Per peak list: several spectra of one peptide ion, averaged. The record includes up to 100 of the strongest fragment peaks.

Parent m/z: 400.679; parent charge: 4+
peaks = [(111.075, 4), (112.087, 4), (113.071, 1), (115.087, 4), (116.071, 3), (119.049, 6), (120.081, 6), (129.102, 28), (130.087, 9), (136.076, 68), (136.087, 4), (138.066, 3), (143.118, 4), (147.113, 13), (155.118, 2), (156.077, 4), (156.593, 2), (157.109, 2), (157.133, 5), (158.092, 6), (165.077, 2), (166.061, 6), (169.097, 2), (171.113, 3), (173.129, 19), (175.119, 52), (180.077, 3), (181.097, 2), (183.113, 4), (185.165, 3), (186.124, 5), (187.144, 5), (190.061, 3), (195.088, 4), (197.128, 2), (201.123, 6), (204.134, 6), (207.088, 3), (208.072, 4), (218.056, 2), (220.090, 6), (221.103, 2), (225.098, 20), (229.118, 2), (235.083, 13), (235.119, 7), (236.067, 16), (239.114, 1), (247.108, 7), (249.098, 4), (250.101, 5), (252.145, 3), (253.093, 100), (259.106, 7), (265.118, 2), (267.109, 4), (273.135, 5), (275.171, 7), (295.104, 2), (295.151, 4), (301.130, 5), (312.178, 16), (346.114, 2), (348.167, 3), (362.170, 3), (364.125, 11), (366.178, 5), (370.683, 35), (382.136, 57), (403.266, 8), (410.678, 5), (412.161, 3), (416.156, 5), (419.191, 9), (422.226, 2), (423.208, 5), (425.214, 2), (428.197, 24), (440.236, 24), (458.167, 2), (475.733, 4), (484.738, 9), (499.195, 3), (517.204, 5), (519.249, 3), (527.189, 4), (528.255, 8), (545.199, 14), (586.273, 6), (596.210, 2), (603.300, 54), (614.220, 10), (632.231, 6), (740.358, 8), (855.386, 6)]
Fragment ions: 253.093 (b2), 136.076 (Imm-Y), 382.136 (b3), 603.300 (y4), 175.119 (y1), 370.683 (y5^2+), 440.236 (y3), 428.197 (y6^2+), 225.098 (a2), 173.129 (internal SL-28), 312.178 (y2), 545.199 (b4), 235.083 (b2-18), 364.125 (b3-18), 614.220 (b5-18), 484.738 (y7^2+), 419.191 (y6-18^2+), 528.255 (y8^2+), 740.358 (y5), 632.231 (b5), 586.273 (y4-17), 855.386 (y6), 158.092 (y1-17), 201.123 (internal SL), 416.156 (internal DHY), 366.178 (internal LDH), 423.208 (y3-17), 301.130 (internal HY), 517.204 (a4), 273.135 (internal HY-28), 112.087 (Imm-R-17), 249.098 (internal HE-18), 267.109 (internal HE), 295.151 (y2-17), 475.733 (y7-18^2+), 527.189 (b4-18), 183.113 (internal SL-18), 519.249 (y8-18^2+), 362.170 (y5-17^2+), 422.226 (y3-18), 157.109 (y1-18), 156.593 (y2^2+), 229.118 (internal LD), 239.114 (internal HE-28)
Candidate peptides: {"DHEYSLDHYQHR": "firm, 99%"}
PTMs: none | Molecular formula: C69H94N22O23 | Theoretical neutral mass: 1598.6862 Da | Backbone bonds with an ion: 10 of 11 | Protein: Protease 2 (ptrB, P24555) | Position in protein: 270-281 | Order not fixed by the main ion series: D1-H2

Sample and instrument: Biological source: Escherichia coli. Fragment ions were generated by HCD.